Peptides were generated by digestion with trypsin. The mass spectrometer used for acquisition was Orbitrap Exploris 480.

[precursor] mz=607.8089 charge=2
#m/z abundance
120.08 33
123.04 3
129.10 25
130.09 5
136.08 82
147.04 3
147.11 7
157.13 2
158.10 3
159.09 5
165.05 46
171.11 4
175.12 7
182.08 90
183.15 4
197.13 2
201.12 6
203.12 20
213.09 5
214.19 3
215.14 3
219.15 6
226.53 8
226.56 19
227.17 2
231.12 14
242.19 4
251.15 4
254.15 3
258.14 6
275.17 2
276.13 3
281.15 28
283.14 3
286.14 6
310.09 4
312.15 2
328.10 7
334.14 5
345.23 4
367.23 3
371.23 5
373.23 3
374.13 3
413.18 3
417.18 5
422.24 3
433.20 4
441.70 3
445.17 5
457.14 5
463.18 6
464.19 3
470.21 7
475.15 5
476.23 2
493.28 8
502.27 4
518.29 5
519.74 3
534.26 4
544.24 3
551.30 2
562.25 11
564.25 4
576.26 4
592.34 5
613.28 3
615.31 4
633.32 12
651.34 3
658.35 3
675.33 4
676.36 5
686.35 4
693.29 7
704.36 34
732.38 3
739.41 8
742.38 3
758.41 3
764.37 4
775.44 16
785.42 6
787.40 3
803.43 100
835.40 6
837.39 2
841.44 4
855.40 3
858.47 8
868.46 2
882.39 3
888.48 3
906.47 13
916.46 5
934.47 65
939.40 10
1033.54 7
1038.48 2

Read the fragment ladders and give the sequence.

A precursor at m/z 607.8089 with charge 2+ means a neutral mass of 1213.603 Da.

From a start of one proton (1.007), the b ions read from the N-terminal end:
b2 242.19: +241.18 = tentatively K + L/I, order unknown
b3 371.23: +129.04 = E
b4 518.29: +147.06 = F
b5 633.32: +115.03 = D
b6 704.36: +71.04 = A
b7 803.43: +99.07 = V
b8 934.47: +131.04 = M
b9 1033.54: +99.07 = V
Interval from the last b ion to the full peptide (MH+ less H2O): 163.06 = Y

Together the steps give (241.18 Da)EFDAVMVY, with each open stretch written as its mass.

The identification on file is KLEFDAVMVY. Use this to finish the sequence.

241.18: KL, 241.179 by calculation
Its calculated mass is 1213.605 Da, and the precursor gives 1213.603.

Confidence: 0.99
Fragment annotation:
803.43 b7
182.08 y1
136.08 imm. Y
934.47 b8
704.36 b6
120.08 imm. F
281.15 y2
203.12 internal VM-28
775.44 a7
231.12 internal VM
906.47 a8
633.32 b5
1033.54 b9
286.14 internal DAV
785.42 b7-18
916.46 b8-18
371.23 b3
676.36 a6
518.29 b4
417.18 internal DAVM
334.14 internal FDA
615.31 b5-18
242.19 b2
686.35 b6-18
171.11 internal AV
214.19 a2